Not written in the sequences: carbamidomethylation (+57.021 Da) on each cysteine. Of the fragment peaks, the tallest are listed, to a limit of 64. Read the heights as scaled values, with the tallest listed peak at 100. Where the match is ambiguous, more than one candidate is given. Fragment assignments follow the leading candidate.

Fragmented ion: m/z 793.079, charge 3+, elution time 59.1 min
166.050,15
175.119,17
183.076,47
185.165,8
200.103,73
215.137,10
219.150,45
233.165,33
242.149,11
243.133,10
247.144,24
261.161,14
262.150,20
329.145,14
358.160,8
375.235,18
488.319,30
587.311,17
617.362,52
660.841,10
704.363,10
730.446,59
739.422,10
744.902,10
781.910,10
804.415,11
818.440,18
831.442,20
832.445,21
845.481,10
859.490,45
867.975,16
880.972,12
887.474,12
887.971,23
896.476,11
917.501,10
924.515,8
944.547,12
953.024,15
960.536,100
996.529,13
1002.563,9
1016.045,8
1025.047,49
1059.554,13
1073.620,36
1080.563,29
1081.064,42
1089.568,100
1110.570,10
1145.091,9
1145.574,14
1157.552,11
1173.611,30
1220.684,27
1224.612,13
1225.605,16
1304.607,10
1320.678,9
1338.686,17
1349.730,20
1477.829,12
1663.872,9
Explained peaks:
m/z 1089.57: y19²⁺
m/z 960.54: y8
m/z 200.10: b2
m/z 730.45: y6
m/z 617.36: y5
m/z 1025.05: y18²⁺
m/z 183.08: b2-NH3
m/z 859.49: y7
m/z 1081.06: y19-NH3²⁺
m/z 1073.62: y9
m/z 233.17: FL-CO internal
m/z 488.32: y4
m/z 1080.56: y19-H2O²⁺
m/z 1220.68: y10
m/z 887.97: y15-NH3²⁺
m/z 832.45: y14²⁺
m/z 1349.73: y11
m/z 262.15: y2
m/z 375.24: y3
m/z 175.12: y1
m/z 953.02: y16²⁺
m/z 329.15: b3
m/z 261.16: FL internal
m/z 996.53: y17²⁺
m/z 887.47: y15-H2O²⁺
m/z 1477.83: y12
m/z 1157.55: b11
m/z 242.15: LQ internal
m/z 896.48: y15²⁺
m/z 243.13: EI internal
m/z 215.14: LT internal
m/z 739.42: y12²⁺
m/z 1304.61: b12
m/z 1663.87: y14
m/z 1145.09: y20-NH3²⁺
m/z 1016.05: y18-H2O²⁺
Proposed peptide: AQEGSLQGEKEFLTEIELLSR - almost certain, 99%
PTMs: none
Chemical formula: C103H169N27O37
Monoisotopic mass: 2376.2173 Da
Backbone bonds with an ion: 18 of 20
Neutral mass: 2376.215 Da

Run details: Recorded for this sample: organism: Frankia alni; strain: ACN14a. Protein cleavage by trypsin. MS used: Q Exactive HF.